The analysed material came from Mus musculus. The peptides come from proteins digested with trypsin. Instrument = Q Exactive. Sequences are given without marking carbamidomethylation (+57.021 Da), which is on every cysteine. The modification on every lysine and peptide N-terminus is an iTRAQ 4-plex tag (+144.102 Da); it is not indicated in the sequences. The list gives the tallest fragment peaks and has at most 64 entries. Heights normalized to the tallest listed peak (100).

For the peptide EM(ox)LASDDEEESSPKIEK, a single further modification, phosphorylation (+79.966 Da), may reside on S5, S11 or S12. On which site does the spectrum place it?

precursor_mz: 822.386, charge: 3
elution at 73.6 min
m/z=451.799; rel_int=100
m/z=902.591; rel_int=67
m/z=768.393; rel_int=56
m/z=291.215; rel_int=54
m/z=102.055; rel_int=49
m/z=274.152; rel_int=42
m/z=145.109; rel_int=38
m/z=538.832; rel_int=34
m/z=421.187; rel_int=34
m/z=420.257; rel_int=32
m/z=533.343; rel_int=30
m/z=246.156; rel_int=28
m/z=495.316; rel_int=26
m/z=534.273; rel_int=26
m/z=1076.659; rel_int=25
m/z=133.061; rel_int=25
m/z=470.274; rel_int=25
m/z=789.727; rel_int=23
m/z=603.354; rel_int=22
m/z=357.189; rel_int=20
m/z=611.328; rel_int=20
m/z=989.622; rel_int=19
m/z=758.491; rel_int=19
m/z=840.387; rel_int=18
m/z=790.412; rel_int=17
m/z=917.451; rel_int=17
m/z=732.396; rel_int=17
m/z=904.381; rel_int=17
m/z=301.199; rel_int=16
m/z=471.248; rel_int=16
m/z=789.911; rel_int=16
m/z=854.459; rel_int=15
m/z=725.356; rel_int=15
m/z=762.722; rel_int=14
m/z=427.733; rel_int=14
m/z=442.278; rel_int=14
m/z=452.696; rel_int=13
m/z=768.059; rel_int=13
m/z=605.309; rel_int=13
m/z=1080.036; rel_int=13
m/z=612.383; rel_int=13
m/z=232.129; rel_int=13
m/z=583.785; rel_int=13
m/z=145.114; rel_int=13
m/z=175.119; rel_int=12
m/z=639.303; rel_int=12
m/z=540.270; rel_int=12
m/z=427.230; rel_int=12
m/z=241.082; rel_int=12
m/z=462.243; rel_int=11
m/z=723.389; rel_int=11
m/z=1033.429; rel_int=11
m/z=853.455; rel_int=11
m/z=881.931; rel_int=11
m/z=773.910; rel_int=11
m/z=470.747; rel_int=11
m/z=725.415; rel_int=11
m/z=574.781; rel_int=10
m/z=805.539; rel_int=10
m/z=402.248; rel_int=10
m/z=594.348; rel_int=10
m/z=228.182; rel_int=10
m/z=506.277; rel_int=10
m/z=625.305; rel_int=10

EM(ox)LAS(ph)DDEEESSPKIEK, modified at S5. Ion evidence (y_7^2 at 538.832, y_8^2 at 603.354 and y_7 at 1076.659) fits S5, not S11. The modification must be on S5, not on S12, to fit y_6^2 at 495.316, y_7^2 at 538.832 and y_7 at 1076.659.

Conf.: high, 99%
Labelled peaks: y_5^2 = 451.799, y_5 = 902.591, y_1 = 291.215, immonium E = 102.055, b_1 = 274.152, tag ion = 145.109, y_7^2 = 538.832, b_2 = 421.187, y_2 = 420.257, y_3 = 533.343, a_1 = 246.156, y_6^2 = 495.316, b_3 = 534.273, y_7 = 1076.659, b_3-CH4SO = 470.274, prec-H3PO4^3 = 789.727, y_8^2 = 603.354, b_2-CH4SO = 357.189, y_6 = 989.622, y_11^2 isotope = 790.412, y_14-H3PO4^2 = 917.451, y_10^2 = 732.396, b_7-H3PO4 = 904.381, y_11^2 = 789.911, b_4 = 605.309, int. PKIE = 612.383, y_10-H2O^2 = 723.389, b_8-H3PO4 = 1033.429, y_13-H3PO4^2 = 881.931, y_4 = 805.539, y_2-H2O = 402.248, y_8-H2O^2 = 594.348, a_3 = 506.277